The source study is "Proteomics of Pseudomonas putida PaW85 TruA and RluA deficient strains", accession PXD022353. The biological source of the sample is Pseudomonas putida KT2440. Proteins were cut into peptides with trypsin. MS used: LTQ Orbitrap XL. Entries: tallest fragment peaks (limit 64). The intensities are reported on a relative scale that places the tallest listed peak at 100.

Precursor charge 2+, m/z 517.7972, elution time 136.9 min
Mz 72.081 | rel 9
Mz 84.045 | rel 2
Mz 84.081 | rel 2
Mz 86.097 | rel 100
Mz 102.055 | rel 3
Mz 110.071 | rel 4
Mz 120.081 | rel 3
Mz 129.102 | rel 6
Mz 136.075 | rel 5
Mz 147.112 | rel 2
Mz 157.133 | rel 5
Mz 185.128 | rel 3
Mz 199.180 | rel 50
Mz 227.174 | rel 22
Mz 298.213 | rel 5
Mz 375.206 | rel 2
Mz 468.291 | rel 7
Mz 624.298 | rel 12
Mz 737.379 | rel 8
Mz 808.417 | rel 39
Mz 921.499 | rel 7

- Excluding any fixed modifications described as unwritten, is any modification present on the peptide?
  No.

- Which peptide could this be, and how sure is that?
  ILAISNFEK [99%]

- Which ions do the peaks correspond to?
  84.045 → E-H2O immonium
84.081 → K-NH3 immonium
86.097 → L/I immonium
102.055 → E immonium
120.081 → F immonium
129.102 → y1-H2O
147.112 → y1
157.133 → int(LA-CO)
185.128 → int(LA)
199.180 → a2
227.174 → b2
298.213 → b3
624.298 → y5
737.379 → y6
808.417 → y7
921.499 → y8

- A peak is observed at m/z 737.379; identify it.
  The peak at m/z 737.379 comes from y6, that is, the last 6 residues (ISNFEK), charge 1+.

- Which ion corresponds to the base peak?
  For m/z 86.097, the assignment is L/I immonium: the immonium ion of leucine or isoleucine.